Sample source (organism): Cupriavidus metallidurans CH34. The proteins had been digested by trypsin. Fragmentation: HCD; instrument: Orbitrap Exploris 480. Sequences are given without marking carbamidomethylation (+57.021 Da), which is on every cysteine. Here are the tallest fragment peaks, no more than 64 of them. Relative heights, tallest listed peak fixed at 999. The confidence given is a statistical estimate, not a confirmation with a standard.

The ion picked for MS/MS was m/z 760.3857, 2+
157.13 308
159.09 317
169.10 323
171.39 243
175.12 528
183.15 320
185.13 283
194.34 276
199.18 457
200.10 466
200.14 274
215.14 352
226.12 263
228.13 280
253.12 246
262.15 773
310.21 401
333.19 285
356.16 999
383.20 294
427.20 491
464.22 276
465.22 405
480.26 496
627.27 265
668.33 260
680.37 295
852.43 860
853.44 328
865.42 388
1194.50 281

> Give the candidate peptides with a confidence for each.
[Gln->pyro-Glu]-QIMAQLGDVTFWK
Confidence: 0.99

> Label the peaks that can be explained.
immonium W 159.09, y2 333.19, b3 356.16, b4 427.20, y3 480.26, y5 680.37, y7 852.43

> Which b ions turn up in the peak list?
b3 and b4.

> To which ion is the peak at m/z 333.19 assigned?
The peak at m/z 333.19 comes from y2, that is, the last 2 residues (WK), charge 1+.

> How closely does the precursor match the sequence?
The error is +1.8 ppm, given a calculated m/z of 760.3843.